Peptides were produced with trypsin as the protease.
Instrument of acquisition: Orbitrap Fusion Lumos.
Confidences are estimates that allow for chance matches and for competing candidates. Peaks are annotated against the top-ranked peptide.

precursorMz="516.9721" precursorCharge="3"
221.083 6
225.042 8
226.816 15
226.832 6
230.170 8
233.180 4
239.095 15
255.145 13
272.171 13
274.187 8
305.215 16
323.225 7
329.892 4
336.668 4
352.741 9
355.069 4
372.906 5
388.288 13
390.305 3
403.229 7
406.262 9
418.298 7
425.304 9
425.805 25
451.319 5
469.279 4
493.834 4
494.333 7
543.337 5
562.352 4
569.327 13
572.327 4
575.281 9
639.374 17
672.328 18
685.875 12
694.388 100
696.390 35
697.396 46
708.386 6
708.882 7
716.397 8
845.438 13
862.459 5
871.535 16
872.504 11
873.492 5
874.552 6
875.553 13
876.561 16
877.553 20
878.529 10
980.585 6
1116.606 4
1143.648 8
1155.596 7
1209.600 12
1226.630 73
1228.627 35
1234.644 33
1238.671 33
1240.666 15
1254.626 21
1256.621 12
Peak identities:
b5++	639.374
tag ion	305.215
y2	272.171
b2	569.327
y2-NH3	255.145
b4	845.438
b1	406.262
y3++	352.741
b3	716.397
y6	1143.648
y5	980.585
y6++	572.327
Proposed peptide: [TMTpro]-TYFEK[TMTpro]PR
Reliability: 90%
Not ruled out: none found
Modified residues: a TMTpro tag on the N-terminus and a TMTpro tag on K5
Calculated mass: 1547.8957 Da
Explained intensity: 14%
Cleavages seen: 5 of 6
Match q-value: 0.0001